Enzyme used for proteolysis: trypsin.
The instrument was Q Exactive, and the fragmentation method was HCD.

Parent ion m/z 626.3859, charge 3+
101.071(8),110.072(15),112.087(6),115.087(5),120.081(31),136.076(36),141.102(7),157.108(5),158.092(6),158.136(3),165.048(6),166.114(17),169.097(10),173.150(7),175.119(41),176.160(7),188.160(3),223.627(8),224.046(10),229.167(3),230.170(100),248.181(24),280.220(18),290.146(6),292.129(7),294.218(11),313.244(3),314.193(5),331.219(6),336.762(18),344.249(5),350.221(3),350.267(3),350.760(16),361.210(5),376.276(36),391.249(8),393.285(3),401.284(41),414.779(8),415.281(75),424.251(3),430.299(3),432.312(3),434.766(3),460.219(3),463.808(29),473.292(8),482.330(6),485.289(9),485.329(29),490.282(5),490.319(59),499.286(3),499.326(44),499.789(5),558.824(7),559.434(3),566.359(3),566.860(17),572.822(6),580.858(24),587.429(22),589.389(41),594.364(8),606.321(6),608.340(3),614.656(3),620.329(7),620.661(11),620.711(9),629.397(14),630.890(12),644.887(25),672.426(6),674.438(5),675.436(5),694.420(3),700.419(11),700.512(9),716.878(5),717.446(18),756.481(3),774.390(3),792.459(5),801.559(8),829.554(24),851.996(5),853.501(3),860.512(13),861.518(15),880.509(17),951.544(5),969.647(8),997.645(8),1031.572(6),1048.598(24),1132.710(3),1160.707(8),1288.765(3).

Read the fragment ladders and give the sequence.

Precursor neutral mass is 1876.136 Da (m/z 626.3859, charge state 3+).

y ions read from the C-terminal end; the starting point is water plus a proton (19.018):
y1 376.276: +357.258 = K(+229.16)
y2 490.319: +114.043 = N
y3 589.389: +99.070 = V
y4 717.446: +128.057 = Q
y5 880.509: +163.063 = Y
y6 951.544: +71.035 = A
y7 1048.598: +97.054 = P
Final y -> MH+: 828.55 = residues not identified by this step

We read the b series from the N-terminus, starting from a proton (1.007):
b1 587.429: +586.422 = K(+229.16) with the terminal +229.16
b2 700.512: +113.083 = L/I
b3 829.554: +129.042 = E
b5 997.645: +168.091 = a gap, perhaps A + P
b6 1160.707: +163.062 = Y
b7 1288.765: +128.058 = Q
Last b ion to whole peptide (MH+, less water): 570.37 = residues not identified by this step

[+229.1629]-K[+229.1629]LEPAYQVNK[+229.1629], calculated mass 1876.139 Da, is the peptide that was matched. These steps cannot tell L from I.

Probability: 99%
Marked peaks:
| m/z | ion |
|---|---|
| 101.071 | immonium Q |
| 136.076 | immonium Y |
| 141.102 | int(PA-CO) |
| 169.097 | int(PA) |
| 230.170 | intact tag |
| 292.129 | int(YQ) |
| 294.218 | b1²⁺ |
| 350.760 | b2²⁺ |
| 376.276 | y1 |
| 415.281 | b3²⁺ |
| 460.219 | int(PAYQ) |
| 463.808 | b4²⁺ |
| 473.292 | y2-NH3 |
| 490.319 | y2 |
| 499.326 | b5²⁺ |
| 559.434 | a1 |
| 580.858 | b6²⁺ |
| 587.429 | b1 |
| 589.389 | y3 |
| 620.711 | prec-NH3³⁺ |
| 644.887 | b7²⁺ |
| 694.420 | b8²⁺ |
| 700.419 | y4-NH3 |
| 700.512 | b2 |
| 717.446 | y4 |
| 801.559 | a3 |
| 829.554 | b3 |
| 880.509 | y5 |
| 951.544 | y6 |
| 969.647 | a5 |
| 997.645 | b5 |
| 1031.572 | y7-NH3 |
| 1048.598 | y7 |
| 1132.710 | a6 |
| 1160.707 | b6 |
| 1288.765 | b7 |